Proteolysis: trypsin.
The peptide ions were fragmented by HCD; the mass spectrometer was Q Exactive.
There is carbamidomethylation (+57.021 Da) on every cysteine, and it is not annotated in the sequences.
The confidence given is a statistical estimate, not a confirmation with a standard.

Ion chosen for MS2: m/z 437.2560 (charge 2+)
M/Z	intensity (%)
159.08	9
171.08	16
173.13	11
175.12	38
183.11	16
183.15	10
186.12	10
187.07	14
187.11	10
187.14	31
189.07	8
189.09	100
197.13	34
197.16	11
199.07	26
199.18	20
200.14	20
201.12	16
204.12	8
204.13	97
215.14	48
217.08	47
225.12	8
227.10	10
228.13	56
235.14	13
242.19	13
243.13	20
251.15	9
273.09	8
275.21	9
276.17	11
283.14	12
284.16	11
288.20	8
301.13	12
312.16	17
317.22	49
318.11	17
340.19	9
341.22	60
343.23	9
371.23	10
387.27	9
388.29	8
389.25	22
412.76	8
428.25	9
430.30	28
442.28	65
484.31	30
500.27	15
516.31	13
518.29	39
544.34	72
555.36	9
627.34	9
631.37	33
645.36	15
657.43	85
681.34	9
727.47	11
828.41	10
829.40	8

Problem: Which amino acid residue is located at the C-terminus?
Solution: Lysine (K)

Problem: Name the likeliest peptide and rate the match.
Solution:
- DTLNLIGK (98%)

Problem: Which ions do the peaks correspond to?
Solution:
- y2+ +GK, 204.13
- y3+ +I, 317.22
- y4+ +L, 430.30
- y5+ +N, 544.34
- y6+ +L, 657.43
- b2+ +DT, 217.08
- y2-H2O+, 186.12
- y2-NH3+, 187.11
- y7-NH3++, 371.23
- b2-H2O+, 199.07
- b3-H2O+, 312.16
- a2+, 189.09
- prec-H2O++, 428.25
- internal-LNL, 341.22

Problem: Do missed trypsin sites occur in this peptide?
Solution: Missed cleavages: none.